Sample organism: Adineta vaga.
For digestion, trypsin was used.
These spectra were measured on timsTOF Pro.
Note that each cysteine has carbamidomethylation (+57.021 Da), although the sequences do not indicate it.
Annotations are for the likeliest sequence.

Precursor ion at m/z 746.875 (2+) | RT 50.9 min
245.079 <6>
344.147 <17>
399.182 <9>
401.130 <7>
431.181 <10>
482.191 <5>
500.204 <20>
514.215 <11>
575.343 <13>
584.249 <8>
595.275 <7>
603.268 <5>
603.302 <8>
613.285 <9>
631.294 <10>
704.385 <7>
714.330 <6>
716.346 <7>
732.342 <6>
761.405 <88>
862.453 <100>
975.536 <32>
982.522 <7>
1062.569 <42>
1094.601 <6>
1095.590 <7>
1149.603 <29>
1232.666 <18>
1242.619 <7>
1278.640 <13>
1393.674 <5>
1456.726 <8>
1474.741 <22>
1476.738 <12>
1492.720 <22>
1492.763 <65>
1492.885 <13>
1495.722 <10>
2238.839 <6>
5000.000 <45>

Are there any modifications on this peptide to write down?
No.

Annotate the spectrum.
575.343 y5; 704.385 y6; 761.405 y7; 862.453 y8; 975.536 y9; 1062.569 y10; 1149.603 y11; 1278.640 y12; 1393.674 y13; 344.147 b3; 431.181 b4; 631.294 b6; 732.342 b7; 500.204 b5-H2O; 613.285 b6-H2O; 714.330 b7-H2O; 603.302 a6; 245.079 int DE

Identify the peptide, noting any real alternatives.
VDESSLTGESDLIK
Posterior probability: 0.99

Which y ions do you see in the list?
y5, y6, y7, y8, y9, y10, y11, y12 and y13.

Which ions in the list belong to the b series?
b3, b4, b6 and b7.

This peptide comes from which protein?
Calcium-transporting ATPase (XAT740_LOCUS9217, A0A814BD16, Adineta ricciae), residues 228 to 241 (shared; other genes: 14).

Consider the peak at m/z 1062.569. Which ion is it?
m/z 1062.569 is due to y10, that is, the last 10 residues (SLTGESDLIK), charge 1+.